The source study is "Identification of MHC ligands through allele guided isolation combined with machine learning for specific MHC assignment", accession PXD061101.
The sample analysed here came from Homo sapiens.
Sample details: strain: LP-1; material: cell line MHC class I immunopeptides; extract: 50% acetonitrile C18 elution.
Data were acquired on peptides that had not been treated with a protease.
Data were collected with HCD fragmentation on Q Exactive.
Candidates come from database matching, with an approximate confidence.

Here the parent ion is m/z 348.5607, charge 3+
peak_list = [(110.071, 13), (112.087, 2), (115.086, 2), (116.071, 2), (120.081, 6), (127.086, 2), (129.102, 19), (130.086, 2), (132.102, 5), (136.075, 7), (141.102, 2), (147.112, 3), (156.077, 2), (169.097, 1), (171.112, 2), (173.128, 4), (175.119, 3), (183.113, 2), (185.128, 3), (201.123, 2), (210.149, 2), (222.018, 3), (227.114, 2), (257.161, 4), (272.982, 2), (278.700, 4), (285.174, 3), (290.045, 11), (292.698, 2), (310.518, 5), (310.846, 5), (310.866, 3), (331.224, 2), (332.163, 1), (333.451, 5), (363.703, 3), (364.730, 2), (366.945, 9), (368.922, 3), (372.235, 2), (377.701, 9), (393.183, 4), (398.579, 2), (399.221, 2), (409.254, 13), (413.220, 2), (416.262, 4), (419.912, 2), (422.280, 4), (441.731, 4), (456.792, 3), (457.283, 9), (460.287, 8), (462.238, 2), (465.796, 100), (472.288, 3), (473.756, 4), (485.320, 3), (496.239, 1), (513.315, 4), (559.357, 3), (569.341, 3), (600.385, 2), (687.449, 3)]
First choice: ISRKVTRAL (secure, 98%)
Mods: none
Calculated mass: 1042.6611 Da
Precursor error: -0.8 ppm
Explained intensity: 45%
Bonds covered: 6 of 8
Species: Homo sapiens
Observed mass: 1042.660 Da
Fragment matches: 132.102 y1, 460.287 y4, 559.357 y5, 687.449 y6, 422.280 y7 2+, 465.796 y8 2+, 310.866 y8 3+, 201.123 b2, 485.320 b4, 292.698 b5 2+, 456.792 b8 2+, 185.128 y2-H2O, 457.283 y8-NH3 2+, 183.113 b2-H2O, 173.128 a2, 372.235 internal-SRK, 112.087 imm. R-NH3